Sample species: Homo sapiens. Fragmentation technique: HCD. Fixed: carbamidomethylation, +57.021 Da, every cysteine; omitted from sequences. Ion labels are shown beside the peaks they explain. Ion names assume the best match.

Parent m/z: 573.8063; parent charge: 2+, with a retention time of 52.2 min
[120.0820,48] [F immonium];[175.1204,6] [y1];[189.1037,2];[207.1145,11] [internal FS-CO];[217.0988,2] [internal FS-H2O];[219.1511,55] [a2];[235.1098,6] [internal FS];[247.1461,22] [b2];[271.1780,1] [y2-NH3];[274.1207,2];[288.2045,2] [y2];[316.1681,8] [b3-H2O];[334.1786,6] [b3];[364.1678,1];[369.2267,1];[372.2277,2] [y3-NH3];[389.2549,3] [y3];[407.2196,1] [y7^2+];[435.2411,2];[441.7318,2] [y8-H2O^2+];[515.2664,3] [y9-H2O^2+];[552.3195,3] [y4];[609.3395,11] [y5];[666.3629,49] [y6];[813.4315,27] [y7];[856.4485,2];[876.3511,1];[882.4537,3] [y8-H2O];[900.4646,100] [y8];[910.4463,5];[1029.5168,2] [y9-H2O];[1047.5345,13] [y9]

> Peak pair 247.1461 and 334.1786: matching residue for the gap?
The gap is 87.0325, which matches serine (S), residue mass 87.0320.

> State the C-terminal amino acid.
Arginine, i.e. R.

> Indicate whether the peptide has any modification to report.
None to report.

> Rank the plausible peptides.
VFSFGGYTLR (confidence 0.99)

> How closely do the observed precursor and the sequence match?
Theoretical m/z = 573.8007, thus error = +9.7 ppm.

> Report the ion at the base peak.
The annotation at m/z 900.4646 is y8, which stands for the last 8 residues (SFGGYTLR), charge 1+.